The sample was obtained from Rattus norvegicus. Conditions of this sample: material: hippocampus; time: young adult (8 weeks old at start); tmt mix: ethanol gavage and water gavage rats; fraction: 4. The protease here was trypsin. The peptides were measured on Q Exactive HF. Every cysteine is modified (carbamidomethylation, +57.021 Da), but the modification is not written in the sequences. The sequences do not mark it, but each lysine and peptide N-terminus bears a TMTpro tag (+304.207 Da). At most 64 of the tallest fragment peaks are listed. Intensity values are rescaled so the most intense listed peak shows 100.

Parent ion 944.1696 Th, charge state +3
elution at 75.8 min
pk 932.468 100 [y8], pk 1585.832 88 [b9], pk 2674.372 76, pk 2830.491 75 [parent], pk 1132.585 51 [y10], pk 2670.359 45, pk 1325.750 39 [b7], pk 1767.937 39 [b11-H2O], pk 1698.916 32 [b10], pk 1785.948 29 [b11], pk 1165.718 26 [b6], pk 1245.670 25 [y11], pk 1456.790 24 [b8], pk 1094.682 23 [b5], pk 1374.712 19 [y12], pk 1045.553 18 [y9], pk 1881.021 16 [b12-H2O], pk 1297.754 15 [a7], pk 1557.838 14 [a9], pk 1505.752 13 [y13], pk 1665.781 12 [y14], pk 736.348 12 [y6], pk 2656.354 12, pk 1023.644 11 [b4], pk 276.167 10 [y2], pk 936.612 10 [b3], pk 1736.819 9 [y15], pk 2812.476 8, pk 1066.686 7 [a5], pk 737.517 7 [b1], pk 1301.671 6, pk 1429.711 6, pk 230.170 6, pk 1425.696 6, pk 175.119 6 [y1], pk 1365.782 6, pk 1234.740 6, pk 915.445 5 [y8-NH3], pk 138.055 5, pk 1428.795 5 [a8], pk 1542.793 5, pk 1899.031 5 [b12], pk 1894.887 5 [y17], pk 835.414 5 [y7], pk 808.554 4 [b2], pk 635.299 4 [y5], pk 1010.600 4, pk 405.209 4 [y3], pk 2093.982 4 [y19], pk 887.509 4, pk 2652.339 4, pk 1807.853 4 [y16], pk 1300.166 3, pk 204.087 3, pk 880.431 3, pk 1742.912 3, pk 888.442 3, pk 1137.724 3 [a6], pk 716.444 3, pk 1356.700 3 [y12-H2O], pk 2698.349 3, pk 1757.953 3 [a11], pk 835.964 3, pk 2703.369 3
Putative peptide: KAQSAACMEISLPVTTEETR
Assignment confidence: 99%
Modifications: only the fixed ones
Chemical formula: C107[13C]14H206N28[15N]4O40S2
Monoisotopic mass: 2829.4862 Da
Error: +0.3 ppm
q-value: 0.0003
Taxon: Rattus norvegicus
Observed mass: 2829.487 Da
Order taken from the database: T16-E17